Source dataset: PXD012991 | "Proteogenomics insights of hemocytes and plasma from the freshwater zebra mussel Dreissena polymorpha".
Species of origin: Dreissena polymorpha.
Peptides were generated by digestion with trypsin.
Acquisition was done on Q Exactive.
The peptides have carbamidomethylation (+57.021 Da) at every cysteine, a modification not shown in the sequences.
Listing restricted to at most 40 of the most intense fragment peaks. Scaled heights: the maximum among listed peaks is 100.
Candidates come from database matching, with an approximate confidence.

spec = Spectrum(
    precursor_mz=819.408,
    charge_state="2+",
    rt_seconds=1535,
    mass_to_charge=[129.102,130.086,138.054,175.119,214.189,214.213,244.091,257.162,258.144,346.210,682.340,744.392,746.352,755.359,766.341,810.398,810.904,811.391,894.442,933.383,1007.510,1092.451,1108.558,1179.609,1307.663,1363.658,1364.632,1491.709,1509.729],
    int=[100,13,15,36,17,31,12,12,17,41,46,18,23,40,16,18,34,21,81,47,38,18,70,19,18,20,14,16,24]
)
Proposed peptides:
  KSDQATLPDNTVAQK, carrying a sodium ion in place of a proton (+21.982 Da) at an undetermined site (90%)
Protein: Myosin motor domain-containing protein (DPMN_026642, A0A9D4RDQ0)
Ions assigned:
- 129.102: y(1)-H2O
- 130.086: y(1)-NH3
- 257.162: y(2)-H2O
- 258.144: y(2)-NH3
- 346.210: y(3)
- 682.340: b(13)²⁺
- 744.392: b(7)
- 746.352: b(14)²⁺
- 755.359: y(14)²⁺
- 810.398: prec-H2O²⁺
- 810.904: prec-NH3²⁺
- 894.442: y(8)
- 1007.510: y(9)
- 1108.558: y(10)
- 1179.609: y(11)
- 1307.663: y(12)
- 1363.658: b(13)
- 1491.709: b(14)
- 1509.729: y(14)